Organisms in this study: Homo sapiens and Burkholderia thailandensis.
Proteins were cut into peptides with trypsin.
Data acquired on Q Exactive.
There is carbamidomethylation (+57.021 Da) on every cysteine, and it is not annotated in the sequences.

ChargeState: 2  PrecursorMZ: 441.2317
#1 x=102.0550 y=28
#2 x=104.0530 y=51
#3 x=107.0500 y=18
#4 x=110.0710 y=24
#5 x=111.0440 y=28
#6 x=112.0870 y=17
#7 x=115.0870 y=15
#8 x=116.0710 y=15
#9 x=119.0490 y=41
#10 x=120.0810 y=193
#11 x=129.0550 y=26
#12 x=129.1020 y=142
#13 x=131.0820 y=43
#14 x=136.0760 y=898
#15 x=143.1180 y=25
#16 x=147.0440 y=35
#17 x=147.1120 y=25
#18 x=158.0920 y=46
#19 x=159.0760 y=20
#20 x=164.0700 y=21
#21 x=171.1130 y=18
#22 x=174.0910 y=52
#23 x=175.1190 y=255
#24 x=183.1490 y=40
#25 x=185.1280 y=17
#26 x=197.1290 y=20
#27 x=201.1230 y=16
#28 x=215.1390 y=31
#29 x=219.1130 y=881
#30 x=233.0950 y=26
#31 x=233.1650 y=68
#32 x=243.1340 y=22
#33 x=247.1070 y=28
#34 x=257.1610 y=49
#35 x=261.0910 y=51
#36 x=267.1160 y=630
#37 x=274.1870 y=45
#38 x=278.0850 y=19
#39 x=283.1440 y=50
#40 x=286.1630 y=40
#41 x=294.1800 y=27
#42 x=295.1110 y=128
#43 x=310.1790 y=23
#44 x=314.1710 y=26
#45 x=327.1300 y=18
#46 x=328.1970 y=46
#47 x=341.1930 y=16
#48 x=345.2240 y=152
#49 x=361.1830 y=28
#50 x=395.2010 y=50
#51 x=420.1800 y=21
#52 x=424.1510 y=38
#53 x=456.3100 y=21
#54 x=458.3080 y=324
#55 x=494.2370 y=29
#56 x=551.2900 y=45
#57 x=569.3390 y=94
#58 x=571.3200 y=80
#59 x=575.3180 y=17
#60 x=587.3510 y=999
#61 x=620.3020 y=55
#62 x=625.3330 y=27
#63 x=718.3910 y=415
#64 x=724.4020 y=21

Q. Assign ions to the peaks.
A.
175.1190	y1
274.1870	y2
345.2240	y3
458.3080	y4
587.3510	y5
294.1800	y5^2
718.3910	y6
295.1110	b2
424.1510	b3
158.0920	y1-NH3
257.1610	y2-NH3
328.1970	y3-NH3
569.3390	y5-H2O
267.1160	a2
143.1180	internal-AV-CO
171.1130	internal-AV
185.1280	internal-LA
215.1390	internal-EL-CO
233.0950	internal-ME-CO
243.1340	internal-EL
261.0910	internal-ME
314.1710	internal-ELA
102.0550	Imm-E
104.0530	Imm-M
112.0870	Imm-R-NH3
136.0760	Imm-Y

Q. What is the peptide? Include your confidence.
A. YMELAVR (confident)

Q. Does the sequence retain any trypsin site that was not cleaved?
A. It has none.

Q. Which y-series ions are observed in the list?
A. y1, y2, y3, y4, y5 and y6.

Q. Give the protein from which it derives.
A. Aspartokinase (C7S16_1268, A0AAW9D5E5, Burkholderia thailandensis), residues 399 to 405.